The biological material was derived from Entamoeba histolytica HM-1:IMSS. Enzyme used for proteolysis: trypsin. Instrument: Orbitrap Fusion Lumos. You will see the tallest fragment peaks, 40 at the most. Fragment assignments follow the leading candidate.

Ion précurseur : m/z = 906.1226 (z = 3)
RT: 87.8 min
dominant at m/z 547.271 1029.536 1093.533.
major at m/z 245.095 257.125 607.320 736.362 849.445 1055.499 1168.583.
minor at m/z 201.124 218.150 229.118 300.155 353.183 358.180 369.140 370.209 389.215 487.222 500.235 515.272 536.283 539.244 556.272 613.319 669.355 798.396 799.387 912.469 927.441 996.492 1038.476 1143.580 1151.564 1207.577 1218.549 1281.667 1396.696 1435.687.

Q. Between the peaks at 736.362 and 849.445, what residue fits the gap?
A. Gap: 113.083 | Match: leucine or isoleucine (L/I) | Residue mass: 113.084

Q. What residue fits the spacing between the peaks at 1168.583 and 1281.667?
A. They sit 113.084 apart, and that matches leucine or isoleucine (L/I) (residue mass 113.084).

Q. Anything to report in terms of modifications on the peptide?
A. Yes; oxidation on M17.

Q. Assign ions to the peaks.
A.
- 218.150: y2
- 389.215: y4
- 536.283: y5
- 607.320: y6
- 736.362: y7
- 849.445: y8
- 1093.533: y10
- 547.271: y10^2+
- 1207.577: y11
- 1435.687: y13
- 257.125: b3
- 370.209: b4
- 556.272: b6
- 669.355: b7
- 798.396: b8
- 927.441: b9
- 1055.499: b10
- 1168.583: b11
- 1281.667: b12
- 1396.696: b13
- 201.124: y2-NH3
- 1029.536: y10-CH4SO
- 515.272: y10-CH4SO^2+
- 1143.580: y11-CH4SO
- 353.183: b4-NH3
- 539.244: b6-NH3
- 1038.476: b10-NH3
- 1151.564: b11-NH3
- 229.118: internal ID
- 245.095: internal PM[+15.9949]
- 300.155: internal LGE
- 358.180: internal PM[+15.9949]L
- 487.222: internal PM[+15.9949]LE
- 500.235: internal LEEQ

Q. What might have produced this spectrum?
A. AGQLGELEEQLIDLNPM[+15.9949]LEAFGNAK
Reliability: 0.99
Alternatives: nothing close